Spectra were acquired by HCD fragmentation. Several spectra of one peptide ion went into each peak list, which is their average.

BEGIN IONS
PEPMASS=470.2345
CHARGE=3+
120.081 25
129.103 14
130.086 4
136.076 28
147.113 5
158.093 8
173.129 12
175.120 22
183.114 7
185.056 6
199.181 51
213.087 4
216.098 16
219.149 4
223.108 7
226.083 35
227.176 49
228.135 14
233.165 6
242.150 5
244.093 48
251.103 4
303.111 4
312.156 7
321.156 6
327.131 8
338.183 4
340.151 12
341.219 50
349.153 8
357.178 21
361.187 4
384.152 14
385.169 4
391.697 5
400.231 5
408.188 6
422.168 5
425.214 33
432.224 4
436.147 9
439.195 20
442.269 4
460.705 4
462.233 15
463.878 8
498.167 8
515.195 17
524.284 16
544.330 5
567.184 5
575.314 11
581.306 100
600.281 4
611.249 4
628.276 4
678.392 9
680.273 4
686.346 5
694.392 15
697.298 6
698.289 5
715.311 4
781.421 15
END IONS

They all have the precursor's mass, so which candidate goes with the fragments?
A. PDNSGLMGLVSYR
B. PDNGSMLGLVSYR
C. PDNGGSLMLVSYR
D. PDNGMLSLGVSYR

D: PDNGMLSLGVSYR.

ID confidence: almost certain
Fragment ions: 136.076 is imm Y, 158.093 is y1-NH3, 175.120 is y1, 213.087 is b2, 303.111 is internal NGM, 321.156 is y2-NH3, 327.131 is b3, 338.183 is y2, 384.152 is b4, 408.188 is y3-NH3, 425.214 is y3, 498.167 is b5-NH3, 515.195 is b5, 524.284 is y4, 581.306 is y5, 600.281 is a6, 611.249 is b6-NH3, 628.276 is b6, 694.392 is y6, 697.298 is b7-H2O, 698.289 is b7-NH3, 715.311 is b7, 781.421 is y7